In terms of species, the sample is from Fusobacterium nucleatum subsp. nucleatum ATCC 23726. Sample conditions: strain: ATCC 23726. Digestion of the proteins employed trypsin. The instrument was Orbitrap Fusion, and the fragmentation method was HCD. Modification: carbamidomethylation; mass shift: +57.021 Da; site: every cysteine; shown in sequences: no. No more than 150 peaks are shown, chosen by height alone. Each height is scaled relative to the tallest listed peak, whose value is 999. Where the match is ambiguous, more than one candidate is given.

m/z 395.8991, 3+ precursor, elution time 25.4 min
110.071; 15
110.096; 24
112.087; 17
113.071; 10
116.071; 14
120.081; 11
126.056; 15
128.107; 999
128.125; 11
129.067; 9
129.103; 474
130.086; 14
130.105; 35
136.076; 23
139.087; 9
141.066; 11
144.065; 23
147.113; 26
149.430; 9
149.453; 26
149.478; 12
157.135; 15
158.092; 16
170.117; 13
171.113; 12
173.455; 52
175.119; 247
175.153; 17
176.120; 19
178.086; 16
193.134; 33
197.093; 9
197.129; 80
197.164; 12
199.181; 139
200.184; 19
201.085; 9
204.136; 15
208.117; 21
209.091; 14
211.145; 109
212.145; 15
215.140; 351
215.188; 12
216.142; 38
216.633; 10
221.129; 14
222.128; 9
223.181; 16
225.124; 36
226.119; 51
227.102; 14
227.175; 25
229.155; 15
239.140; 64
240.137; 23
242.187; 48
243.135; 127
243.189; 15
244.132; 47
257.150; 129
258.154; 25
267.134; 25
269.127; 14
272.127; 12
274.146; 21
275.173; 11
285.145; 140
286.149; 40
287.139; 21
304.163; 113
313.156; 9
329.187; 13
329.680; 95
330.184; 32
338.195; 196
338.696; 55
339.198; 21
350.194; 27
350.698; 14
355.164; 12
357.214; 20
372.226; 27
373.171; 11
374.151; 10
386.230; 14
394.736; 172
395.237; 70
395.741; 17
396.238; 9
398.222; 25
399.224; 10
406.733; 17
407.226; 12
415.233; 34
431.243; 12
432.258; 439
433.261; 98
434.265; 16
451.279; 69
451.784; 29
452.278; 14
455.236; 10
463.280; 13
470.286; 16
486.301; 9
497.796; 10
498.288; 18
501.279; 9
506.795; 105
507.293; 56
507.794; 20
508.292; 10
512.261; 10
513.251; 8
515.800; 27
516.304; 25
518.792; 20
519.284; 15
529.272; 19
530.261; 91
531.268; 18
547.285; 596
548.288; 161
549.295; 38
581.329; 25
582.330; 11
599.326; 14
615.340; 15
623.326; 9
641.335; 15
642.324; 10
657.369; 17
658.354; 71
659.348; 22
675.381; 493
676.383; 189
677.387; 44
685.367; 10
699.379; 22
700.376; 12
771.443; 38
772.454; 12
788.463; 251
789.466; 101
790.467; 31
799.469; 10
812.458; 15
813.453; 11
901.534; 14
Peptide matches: {"[+42.0106]-LELLKDKER": 0.85}
PTMs: acetylation on the N-terminus
Theoretical neutral mass: 1184.6765 Da
Precursor error: -0.9 ppm
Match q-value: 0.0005
Protein's organism: Fusobacterium nucleatum
Ions assigned:
112.09 → R-NH3 immonium
128.11 → a1
158.09 → y1-NH3
175.12 → y1
176.12 → y1 iso1
199.18 → internal-LL-CO
200.18 → internal-LL-CO iso1
208.12 → y3-NH3^2
215.14 → internal-EL-CO
216.14 → internal-EL-CO iso1
216.63 → y3^2
225.12 → internal-EL-H2O
227.18 → internal-LL
242.19 → internal-LK
243.14 → internal-EL
243.19 → internal-LK iso1
244.13 → internal-KD
257.15 → a2
258.15 → a2 iso1
267.13 → b2-H2O
274.15 → y4^2
285.15 → b2
286.15 → b2 iso1
287.14 → y2-NH3
304.16 → y2
329.19 → y5-H2O^2
329.68 → y5-NH3^2
330.18 → y5-NH3^2 iso1
338.20 → y5^2
338.70 → y5^2 iso1
339.20 → y5^2 iso2
355.16 → internal-DKE-H2O
357.21 → internal-LKD
372.23 → internal-KDK
373.17 → internal-DKE
415.23 → y3-NH3
432.26 → y3
433.26 → y3 iso1
434.27 → y3 iso2
451.28 → y7^2
451.78 → y7^2 iso1
506.80 → y8-H2O^2
507.29 → y8-H2O^2 iso1
507.79 → y8-H2O^2 iso2
508.29 → y8-H2O^2 iso3
515.80 → y8^2
516.30 → y8^2 iso1
529.27 → y4-H2O
530.26 → y4-NH3
531.27 → y4-NH3 iso1
547.29 → y4
548.29 → y4 iso1
549.30 → y4 iso2
657.37 → y5-H2O
658.35 → y5-NH3
675.38 → y5
676.38 → y5 iso1
677.39 → y5 iso2
771.44 → y6-NH3
788.46 → y6
789.47 → y6 iso1
790.47 → y6 iso2